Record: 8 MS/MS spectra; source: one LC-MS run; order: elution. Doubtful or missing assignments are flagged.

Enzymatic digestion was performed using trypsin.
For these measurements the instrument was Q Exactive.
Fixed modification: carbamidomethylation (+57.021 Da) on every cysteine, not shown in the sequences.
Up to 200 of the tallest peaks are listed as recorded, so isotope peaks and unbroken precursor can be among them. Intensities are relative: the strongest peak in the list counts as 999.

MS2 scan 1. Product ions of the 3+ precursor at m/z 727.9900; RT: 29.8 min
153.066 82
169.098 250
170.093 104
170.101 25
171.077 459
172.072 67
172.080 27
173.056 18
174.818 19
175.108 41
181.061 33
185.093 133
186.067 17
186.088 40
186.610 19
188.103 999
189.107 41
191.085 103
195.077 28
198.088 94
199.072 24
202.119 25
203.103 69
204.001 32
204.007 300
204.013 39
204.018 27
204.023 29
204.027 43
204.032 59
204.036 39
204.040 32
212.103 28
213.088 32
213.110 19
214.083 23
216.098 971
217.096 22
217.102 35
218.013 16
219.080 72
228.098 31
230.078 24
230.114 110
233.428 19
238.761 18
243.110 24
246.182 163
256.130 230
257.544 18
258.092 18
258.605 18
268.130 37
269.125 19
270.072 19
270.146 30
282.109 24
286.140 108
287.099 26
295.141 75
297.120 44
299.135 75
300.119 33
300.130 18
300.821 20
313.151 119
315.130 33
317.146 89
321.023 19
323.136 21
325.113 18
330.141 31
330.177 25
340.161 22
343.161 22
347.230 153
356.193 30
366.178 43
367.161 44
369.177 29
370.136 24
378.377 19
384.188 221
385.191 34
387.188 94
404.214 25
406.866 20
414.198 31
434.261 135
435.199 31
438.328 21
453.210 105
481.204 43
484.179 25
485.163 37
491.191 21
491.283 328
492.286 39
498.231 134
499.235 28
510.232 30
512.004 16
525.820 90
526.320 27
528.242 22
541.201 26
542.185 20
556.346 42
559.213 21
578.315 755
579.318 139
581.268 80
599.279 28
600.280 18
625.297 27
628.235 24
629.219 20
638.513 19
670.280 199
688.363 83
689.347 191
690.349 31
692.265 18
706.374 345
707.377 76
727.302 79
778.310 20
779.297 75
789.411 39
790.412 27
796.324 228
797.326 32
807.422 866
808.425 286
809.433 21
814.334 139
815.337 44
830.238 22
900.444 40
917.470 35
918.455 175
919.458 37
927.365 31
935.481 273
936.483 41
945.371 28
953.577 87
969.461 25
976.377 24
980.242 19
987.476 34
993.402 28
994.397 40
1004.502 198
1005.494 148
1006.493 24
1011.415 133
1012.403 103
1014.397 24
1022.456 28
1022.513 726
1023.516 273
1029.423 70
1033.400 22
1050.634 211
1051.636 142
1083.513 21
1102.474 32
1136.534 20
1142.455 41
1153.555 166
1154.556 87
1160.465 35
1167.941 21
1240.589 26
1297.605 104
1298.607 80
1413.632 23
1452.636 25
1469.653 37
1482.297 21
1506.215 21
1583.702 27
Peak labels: no ion series assigned
Candidates: unidentified

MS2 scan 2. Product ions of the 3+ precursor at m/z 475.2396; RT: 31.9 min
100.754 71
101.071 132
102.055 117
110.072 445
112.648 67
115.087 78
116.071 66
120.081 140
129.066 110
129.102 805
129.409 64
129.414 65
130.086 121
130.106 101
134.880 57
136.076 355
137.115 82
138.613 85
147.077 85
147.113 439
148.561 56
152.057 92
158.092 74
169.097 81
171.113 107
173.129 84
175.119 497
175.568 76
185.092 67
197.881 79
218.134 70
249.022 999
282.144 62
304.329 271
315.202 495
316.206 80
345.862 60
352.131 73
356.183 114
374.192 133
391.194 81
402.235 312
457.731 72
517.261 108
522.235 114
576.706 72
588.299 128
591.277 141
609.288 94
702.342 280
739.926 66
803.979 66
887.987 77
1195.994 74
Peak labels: immonium E 102.055 | y1-H2O 129.102 | y1-NH3 130.086 | immonium Y 136.076 | y1 147.113 | y3 315.202 | y3 M+1 316.206 | y4 402.235 | y5 517.261 | y6 588.299 | b5-H2O 591.277 | b5 609.288 | y7 702.342
Candidates: {"KYETSINADSPAK": "high"}

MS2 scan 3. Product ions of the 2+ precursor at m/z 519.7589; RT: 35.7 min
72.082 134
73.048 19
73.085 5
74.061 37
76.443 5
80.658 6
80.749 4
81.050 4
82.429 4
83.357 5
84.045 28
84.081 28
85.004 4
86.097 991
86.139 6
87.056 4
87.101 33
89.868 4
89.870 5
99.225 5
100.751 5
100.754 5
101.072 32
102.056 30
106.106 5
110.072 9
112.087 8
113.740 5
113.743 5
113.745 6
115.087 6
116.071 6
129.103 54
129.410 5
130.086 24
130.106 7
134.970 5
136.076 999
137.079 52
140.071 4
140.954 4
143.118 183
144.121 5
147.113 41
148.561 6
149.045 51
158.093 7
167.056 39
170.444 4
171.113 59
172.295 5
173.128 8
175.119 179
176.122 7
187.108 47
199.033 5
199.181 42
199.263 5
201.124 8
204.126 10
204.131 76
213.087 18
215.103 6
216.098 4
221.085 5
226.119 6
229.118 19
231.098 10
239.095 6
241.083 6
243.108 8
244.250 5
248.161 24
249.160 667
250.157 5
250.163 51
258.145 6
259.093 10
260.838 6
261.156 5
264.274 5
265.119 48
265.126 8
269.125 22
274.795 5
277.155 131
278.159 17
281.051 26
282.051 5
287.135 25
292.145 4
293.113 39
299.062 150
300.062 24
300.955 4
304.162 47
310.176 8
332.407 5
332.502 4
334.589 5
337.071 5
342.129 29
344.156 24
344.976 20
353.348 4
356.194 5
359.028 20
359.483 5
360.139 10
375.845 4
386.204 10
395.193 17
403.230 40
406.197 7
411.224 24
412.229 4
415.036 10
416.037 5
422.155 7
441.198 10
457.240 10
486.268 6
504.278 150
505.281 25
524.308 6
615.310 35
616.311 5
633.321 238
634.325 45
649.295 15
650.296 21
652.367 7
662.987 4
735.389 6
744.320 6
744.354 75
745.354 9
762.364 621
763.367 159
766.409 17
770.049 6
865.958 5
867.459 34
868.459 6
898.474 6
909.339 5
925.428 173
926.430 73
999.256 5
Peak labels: immonium V 72.082 | immonium V M+1 73.085 | immonium T 74.061 | immonium E-H2O 84.045 | immonium L/I 86.097 | immonium L/I M+1 87.101 | immonium E 102.056 | immonium R-NH3 112.087 | immonium Y 136.076 | immonium Y M+1 137.079 | y1-NH3 158.093 | int(TV-CO) 173.128 | y1 175.119 | y1 M+1 176.122 | int(TV) 201.124 | int(ET-H2O) 213.087 | int(VE) 229.118 | int(ET) 231.098 | int(EE-H2O) 241.083 | a2 249.160 | a2 M+1 250.163 | int(EE) 259.093 | int(YE-CO) 265.119 | b2 277.155 | b2 M+1 278.159 | y2-NH3 287.135 | int(YE) 293.113 | y2 304.162 | int(EET-H2O) 342.129 | int(EET) 360.139 | y3-NH3 386.204 | y3 403.230 | b3 406.197 | int(YEE) 422.155 | y4-H2O 486.268 | y4 504.278 | y4 M+1 505.281 | y5-H2O 615.310 | y5-H2O M+1 616.311 | y5 633.321 | y5 M+1 634.325 | y6-H2O 744.354 | y6-H2O M+1 745.354 | y6 762.364 | y6 M+1 763.367 | y7 925.428 | y7 M+1 926.430
Candidates: {"LYEETVER": "high"}

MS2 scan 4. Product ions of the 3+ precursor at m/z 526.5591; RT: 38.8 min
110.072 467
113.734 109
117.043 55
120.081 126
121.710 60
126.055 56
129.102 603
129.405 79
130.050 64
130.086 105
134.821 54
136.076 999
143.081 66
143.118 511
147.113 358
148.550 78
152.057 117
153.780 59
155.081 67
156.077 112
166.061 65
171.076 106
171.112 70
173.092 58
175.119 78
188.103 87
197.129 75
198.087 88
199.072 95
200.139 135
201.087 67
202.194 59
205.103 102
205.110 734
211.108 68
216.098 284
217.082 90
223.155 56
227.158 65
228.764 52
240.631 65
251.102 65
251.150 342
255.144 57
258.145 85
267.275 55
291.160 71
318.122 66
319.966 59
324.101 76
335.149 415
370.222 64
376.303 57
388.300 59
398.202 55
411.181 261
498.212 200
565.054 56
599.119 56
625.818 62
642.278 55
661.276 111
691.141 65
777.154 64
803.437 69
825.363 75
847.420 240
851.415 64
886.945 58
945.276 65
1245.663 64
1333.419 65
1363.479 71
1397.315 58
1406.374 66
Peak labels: immonium H 110.072 | immonium Y 136.076 | y1 175.119 | a2 223.155 | b2 251.150 | y2-NH3 318.122 | y2 335.149 | b3 411.181 | y3 498.212 | y4 661.276
Candidates: {"LHCYQTNYYCR": "fairly high"}

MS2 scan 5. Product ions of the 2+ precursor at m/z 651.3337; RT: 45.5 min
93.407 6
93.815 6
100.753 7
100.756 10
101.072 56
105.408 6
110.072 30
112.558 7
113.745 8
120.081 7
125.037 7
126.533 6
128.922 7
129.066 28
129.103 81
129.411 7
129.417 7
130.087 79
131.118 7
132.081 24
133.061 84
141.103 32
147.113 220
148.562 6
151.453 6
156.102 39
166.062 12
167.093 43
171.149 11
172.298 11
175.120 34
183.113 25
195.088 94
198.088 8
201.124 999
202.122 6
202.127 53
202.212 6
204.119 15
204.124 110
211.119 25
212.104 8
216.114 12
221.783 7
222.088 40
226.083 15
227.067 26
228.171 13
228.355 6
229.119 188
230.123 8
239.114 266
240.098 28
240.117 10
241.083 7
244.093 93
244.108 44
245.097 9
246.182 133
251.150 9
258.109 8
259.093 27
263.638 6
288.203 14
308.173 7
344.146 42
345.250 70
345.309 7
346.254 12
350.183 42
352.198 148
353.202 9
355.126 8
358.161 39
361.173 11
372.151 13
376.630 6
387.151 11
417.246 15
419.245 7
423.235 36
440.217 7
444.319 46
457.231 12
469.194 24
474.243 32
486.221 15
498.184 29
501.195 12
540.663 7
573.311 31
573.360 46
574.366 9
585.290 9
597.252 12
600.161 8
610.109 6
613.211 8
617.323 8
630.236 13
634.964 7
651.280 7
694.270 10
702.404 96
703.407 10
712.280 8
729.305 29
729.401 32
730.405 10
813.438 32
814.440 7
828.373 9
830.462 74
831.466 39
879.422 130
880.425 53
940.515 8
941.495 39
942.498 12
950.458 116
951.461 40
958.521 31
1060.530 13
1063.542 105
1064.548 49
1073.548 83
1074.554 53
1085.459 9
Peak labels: no ion series assigned
Candidates: unknown

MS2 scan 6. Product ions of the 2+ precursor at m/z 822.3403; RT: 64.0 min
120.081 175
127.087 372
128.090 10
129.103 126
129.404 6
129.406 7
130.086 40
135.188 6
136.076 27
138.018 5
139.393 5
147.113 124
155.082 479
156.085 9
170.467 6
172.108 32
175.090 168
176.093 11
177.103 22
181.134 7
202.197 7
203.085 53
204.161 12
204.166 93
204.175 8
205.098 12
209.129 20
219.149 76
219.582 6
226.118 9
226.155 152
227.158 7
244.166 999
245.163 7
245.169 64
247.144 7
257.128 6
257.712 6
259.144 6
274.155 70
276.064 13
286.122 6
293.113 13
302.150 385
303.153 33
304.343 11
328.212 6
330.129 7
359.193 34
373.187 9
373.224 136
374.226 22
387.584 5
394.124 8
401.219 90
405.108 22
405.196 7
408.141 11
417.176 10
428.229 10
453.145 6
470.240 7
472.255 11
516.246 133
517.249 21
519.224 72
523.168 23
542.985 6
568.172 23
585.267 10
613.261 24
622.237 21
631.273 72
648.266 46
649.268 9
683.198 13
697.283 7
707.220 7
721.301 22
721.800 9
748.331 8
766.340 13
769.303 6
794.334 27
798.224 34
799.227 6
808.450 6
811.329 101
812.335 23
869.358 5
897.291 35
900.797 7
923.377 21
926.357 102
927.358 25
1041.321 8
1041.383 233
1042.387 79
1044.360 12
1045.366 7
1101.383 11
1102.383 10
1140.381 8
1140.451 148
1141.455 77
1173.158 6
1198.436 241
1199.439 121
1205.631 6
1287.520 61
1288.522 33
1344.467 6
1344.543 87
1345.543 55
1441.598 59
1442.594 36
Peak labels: no ion series assigned
Candidates: no confident match

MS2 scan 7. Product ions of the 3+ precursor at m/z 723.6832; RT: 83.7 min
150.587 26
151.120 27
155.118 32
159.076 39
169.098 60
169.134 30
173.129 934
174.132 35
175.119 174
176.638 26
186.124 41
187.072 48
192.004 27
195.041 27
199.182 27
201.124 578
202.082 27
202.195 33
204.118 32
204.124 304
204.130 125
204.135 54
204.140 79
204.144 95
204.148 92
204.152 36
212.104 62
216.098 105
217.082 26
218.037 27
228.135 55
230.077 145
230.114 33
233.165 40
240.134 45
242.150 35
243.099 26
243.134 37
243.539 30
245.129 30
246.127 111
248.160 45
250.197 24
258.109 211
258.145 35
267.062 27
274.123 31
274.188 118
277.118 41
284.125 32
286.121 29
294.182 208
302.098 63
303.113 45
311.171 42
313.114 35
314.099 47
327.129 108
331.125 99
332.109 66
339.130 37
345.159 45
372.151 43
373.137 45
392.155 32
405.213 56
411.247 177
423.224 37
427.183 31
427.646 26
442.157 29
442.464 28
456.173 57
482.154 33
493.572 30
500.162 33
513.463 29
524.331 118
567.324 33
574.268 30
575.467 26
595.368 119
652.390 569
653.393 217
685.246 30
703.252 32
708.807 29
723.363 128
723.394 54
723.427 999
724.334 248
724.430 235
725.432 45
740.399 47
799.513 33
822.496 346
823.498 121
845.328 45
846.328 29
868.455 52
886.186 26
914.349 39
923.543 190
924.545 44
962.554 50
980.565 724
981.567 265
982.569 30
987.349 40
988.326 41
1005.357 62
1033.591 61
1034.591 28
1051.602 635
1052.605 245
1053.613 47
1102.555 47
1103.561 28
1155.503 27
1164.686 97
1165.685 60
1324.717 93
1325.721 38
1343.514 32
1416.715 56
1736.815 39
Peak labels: no ion series assigned
Candidates: no peptide assigned

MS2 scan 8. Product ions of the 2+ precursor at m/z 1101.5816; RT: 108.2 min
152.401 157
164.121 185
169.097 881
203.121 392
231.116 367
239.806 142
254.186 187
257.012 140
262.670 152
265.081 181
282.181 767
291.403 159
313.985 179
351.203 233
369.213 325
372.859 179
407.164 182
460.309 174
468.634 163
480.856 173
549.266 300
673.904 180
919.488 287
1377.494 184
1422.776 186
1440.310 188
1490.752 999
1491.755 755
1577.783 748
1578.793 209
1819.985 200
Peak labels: a2 203.121 | b2 231.116 | int(LPA) 282.181 | int(PALS) 369.213 | y4 549.266 | y8 919.488 | y13 1490.752 | y13 M+1 1491.755 | y14 1577.783 | y14 M+1 1578.793
Candidates: {"VMLPALSPTMELGTIVSWEK": "fairly high"}